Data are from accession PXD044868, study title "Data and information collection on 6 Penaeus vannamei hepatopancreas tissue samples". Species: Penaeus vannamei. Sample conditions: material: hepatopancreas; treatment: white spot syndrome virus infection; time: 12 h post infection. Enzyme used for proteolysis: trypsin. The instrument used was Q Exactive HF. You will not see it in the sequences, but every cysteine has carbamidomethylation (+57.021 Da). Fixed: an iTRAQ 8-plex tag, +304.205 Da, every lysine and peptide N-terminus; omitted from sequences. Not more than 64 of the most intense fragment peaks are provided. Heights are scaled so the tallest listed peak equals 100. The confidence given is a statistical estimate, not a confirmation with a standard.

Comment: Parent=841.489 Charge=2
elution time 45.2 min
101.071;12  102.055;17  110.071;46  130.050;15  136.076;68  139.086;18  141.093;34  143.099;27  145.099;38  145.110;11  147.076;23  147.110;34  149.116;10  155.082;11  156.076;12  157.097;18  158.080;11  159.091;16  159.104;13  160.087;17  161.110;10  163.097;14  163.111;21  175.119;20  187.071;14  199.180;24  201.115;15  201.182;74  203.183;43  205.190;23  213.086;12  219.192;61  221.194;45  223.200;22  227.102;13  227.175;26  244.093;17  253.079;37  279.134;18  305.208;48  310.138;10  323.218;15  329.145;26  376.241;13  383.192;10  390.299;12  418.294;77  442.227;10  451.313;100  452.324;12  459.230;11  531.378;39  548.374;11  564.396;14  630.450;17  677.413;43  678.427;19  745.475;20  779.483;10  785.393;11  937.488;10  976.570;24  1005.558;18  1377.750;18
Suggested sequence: LLVDMEPEK
Certainty: 0.99
PTMs: only the fixed ones
Calculated monoisotopic mass: 1680.9582 Da
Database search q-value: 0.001
Organism: Penaeus vannamei
Precursor neutral mass: 1680.963 Da
Residues whose order the peaks leave open: M5-E6, P7-E8
Labelled peaks:
101.071;12 [?]  102.055;17 [imm E]  110.071;46 [?]  130.050;15 [?]  136.076;68 [?]  139.086;18 [?]  141.093;34 [?]  143.099;27 [?]  145.099;38 [?]  145.110;11 [?]  147.076;23 [?]  147.110;34 [?]  149.116;10 [?]  155.082;11 [?]  156.076;12 [?]  157.097;18 [?]  158.080;11 [?]  159.091;16 [?]  159.104;13 [?]  160.087;17 [?]  161.110;10 [?]  163.097;14 [?]  163.111;21 [?]  175.119;20 [?]  187.071;14 [?]  199.180;24 [?]  201.115;15 [?]  201.182;74 [?]  203.183;43 [?]  205.190;23 [?]  213.086;12 [?]  219.192;61 [?]  221.194;45 [?]  223.200;22 [?]  227.102;13 [?]  227.175;26 [?]  244.093;17 [?]  253.079;37 [?]  279.134;18 [?]  305.208;48 [?]  310.138;10 [?]  323.218;15 [?]  329.145;26 [?]  376.241;13 [?]  383.192;10 [?]  390.299;12 [a1]  418.294;77 [b1]  442.227;10 [?]  451.313;100 [y1]  452.324;12 [?]  459.230;11 [?]  531.378;39 [b2]  548.374;11 [?]  564.396;14 [?]  630.450;17 [b3]  677.413;43 [y3]  678.427;19 [?]  745.475;20 [b4]  779.483;10 [?]  785.393;11 [?]  937.488;10 [y5]  976.570;24 [?]  1005.558;18 [b6]  1377.750;18 [?]